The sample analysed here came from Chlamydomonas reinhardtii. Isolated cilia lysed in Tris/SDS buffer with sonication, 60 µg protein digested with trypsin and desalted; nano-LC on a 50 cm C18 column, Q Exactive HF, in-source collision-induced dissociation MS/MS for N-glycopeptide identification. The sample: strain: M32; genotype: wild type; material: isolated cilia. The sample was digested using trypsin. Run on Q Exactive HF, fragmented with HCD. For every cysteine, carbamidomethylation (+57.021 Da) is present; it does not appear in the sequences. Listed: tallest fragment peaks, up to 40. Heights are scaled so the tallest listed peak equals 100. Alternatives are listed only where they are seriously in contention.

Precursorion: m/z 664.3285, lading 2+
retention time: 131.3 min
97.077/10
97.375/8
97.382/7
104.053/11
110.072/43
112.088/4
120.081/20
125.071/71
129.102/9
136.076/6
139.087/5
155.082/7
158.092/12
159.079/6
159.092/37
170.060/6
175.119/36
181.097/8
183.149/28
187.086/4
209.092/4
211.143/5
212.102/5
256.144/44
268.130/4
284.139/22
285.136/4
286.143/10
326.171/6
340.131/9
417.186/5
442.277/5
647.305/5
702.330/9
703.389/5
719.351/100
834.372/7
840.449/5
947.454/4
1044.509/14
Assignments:
104.053,Imm-M
112.088,Imm-R-NH3
158.092,y1-NH3
159.092,Imm-W
175.119,y1
183.149,internal-PI-CO
211.143,internal-PI
256.144,a2
284.139,b2
326.171,internal-PID
417.186,y3-NH3
702.330,y6-NH3
719.351,y6
834.372,y7
947.454,y8
1044.509,y9
Best hit: PWPIDPSTMQR
Conf.: very strong, 99%
PTMs: none
Elemental formula: C59H90N16O17S
Error: +2.6 ppm
Intensity explained: 56%
Cleavages seen: 5 of 10
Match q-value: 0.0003
Source protein: Uncharacterized protein (CHLRE_14g613550v5, A0A2K3CXE3)
Location: 243-253
Protein's organism: Chlamydomonas reinhardtii
Precursor neutral mass: 1326.642 Da
Termini: one end was not made by the enzyme